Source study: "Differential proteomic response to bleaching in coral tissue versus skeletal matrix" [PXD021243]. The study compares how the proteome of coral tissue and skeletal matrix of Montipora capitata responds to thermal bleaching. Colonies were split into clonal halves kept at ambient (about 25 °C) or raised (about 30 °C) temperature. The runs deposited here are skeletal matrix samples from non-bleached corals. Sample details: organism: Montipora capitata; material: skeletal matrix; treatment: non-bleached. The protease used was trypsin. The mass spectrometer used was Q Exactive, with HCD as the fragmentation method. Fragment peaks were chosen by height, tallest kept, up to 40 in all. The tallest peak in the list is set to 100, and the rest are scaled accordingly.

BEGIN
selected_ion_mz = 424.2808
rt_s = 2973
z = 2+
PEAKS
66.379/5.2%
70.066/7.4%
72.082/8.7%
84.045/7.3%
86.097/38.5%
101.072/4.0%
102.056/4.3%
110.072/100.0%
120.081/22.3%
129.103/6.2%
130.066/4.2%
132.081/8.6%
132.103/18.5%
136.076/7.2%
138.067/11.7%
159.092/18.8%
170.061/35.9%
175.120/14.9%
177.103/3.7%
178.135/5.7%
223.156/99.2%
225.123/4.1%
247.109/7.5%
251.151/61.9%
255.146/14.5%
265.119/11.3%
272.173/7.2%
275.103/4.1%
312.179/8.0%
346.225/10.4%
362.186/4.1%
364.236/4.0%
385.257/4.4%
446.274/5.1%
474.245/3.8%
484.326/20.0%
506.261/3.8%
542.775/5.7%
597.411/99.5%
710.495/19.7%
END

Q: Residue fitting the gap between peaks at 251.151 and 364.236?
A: The distance between the peaks is 113.085, which fits the residue mass of leucine or isoleucine (L/I), 113.084.

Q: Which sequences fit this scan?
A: HILVIPR (firm)

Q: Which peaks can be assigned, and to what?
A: 70.066 = imm P | 72.082 = imm V | 86.097 = imm L/I | 110.072 = imm H | 175.120 = y1 | 223.156 = a2 | 251.151 = b2 | 255.146 = y2-NH3 | 272.173 = y2 | 346.225 = b3-H2O | 364.236 = b3 | 385.257 = y3 | 484.326 = y4 | 597.411 = y5 | 710.495 = y6

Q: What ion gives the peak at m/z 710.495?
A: m/z 710.495 represents y6, namely the last 6 residues (ILVIPR), charge 1+.